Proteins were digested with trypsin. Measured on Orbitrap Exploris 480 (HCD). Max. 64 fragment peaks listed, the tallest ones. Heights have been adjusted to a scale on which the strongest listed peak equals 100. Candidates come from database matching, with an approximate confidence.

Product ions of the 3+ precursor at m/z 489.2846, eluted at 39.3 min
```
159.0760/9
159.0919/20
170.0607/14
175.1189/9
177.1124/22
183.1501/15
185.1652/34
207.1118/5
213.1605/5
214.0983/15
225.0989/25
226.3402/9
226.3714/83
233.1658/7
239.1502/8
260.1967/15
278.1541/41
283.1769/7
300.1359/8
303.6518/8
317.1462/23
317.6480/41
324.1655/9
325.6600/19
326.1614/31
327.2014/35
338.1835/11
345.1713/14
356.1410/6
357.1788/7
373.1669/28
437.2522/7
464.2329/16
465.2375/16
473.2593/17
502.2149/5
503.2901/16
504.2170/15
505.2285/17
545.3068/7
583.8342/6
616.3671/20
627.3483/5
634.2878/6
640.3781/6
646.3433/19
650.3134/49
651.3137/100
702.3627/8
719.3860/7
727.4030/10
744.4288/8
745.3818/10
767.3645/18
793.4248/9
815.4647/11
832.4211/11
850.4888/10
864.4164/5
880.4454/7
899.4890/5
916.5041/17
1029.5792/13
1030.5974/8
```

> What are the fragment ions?
260.1967  y2
503.2901  y4
616.3671  y5
744.4288  y6
815.4647  y7
916.5041  y8
1029.5792  y9
583.8342  y10^2
627.3483  y11^2
213.1605  b2
437.2522  b4
850.4888  b8
727.4030  y6-17
899.4890  y8-17
185.1652  a2

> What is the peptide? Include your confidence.
- LVSHLTAQLNELK, probability 0.99